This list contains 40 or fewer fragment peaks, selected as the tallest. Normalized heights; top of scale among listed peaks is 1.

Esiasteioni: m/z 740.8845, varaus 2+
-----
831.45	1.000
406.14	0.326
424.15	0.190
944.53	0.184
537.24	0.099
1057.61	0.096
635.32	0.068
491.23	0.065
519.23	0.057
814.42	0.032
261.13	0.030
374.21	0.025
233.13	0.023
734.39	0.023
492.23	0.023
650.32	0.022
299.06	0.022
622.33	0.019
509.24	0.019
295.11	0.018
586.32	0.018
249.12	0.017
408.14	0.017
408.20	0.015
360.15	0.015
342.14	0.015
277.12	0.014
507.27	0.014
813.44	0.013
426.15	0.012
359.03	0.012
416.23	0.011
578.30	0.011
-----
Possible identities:
- EFM(+15.99)ILPVGAANFR 99%
Mods: oxidation on M3; Monoisotopic mass: 1479.7544 Da; Precursor error: +0.0 ppm; Cleavages seen: 8 of 12; Protein: Alpha-enolase (ENO1, P06733); Taxon: Homo sapiens; Observed mass: 1479.754 Da; Residues whose order the peaks leave open: E1-F2, A10-R13
Assigned peaks:
int(M(+15.99)I-CO) 233.13
a2 249.12
int(M(+15.99)I) 261.13
b2 277.12
int(FM(+15.99)) 295.11
b3-CH4SO 360.15
int(M(+15.99)IL) 374.21
b3-H2O 406.14
int(FM(+15.99)I) 408.20
y8^2+ 416.23
b3 424.15
y4 507.27
a4 509.24
b4-H2O 519.23
b4 537.24
y5 578.30
b5-CH4SO 586.32
a5 622.33
y6 635.32
b5 650.32
y7 734.39
y8-NH3 814.42
y8 831.45
y9 944.53
y10 1057.61

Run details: Biological source: Homo sapiens. The sample: strain: NB4; material: cells; medium: RPMI-1640; method: label-free nanoLC-MS/MS, Q Exactive, Top10 HCD. These are HCD spectra.